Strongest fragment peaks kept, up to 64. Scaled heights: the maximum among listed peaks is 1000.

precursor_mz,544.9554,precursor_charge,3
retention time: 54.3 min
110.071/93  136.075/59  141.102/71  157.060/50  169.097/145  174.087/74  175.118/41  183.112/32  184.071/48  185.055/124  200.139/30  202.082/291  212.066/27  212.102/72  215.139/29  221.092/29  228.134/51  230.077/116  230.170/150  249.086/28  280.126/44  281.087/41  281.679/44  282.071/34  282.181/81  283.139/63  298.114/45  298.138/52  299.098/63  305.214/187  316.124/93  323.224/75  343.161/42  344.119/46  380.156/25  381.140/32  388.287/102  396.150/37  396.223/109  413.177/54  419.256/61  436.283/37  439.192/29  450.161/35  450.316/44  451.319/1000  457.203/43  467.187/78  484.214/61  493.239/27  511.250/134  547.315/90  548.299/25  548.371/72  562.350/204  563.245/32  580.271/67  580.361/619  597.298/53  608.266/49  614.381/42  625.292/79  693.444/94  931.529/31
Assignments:
451.319: y_1
580.361: y_2
693.444: y_3
202.082: b_2
316.124: b_3
413.177: b_4
484.214: b_5
597.298: b_6
562.350: y_2-H2O
281.679: y_2-H2O++
184.071: b_2-H2O
185.055: b_2-NH3
298.114: b_3-H2O
299.098: b_3-NH3
396.150: b_4-NH3
467.187: b_5-NH3
580.271: b_6-NH3
174.087: a_2
141.102: int(PA-CO)
169.097: int(PA)
200.139: int(LN-CO)
212.102: int(NP)
228.134: int(LN)
230.077: int(ND)
282.181: int(PAL)
283.139: int(NPA)
343.161: int(LND)
344.119: int(NDN)
396.223: int(NPAL)
457.203: int(LNDN)
511.250: int(PALND)
625.292: int(PALNDN)
305.214: whole tag
Shortlist:
1. NSNPALNDNLEK(tmtpro), probability 0.99
Modifications: a TMTpro tag on K12
Elemental formula: C62[13C]7H114N18[15N]2O25
Theoretical neutral mass: 1631.8440 Da
Mass error: +0.3 ppm
Share of listed intensity explained: 74%
Bond coverage: 8 of 11
From protein: Chloride intracellular channel protein 1 (Clic1, Q9Z1Q5)
Position in protein: 120-131
Observed mass: 1631.844 Da
Order taken from the database: N1-S2, N7-N9

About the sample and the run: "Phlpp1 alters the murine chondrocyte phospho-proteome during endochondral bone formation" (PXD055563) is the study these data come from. Sample organism: Mus musculus. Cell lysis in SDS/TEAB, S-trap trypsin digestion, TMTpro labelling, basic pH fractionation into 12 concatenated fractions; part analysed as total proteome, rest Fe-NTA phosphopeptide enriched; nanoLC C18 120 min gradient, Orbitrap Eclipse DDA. Recorded for this sample: material: chondrocytes; extract: total protein (unenriched); fraction: 10. Proteolysis: trypsin.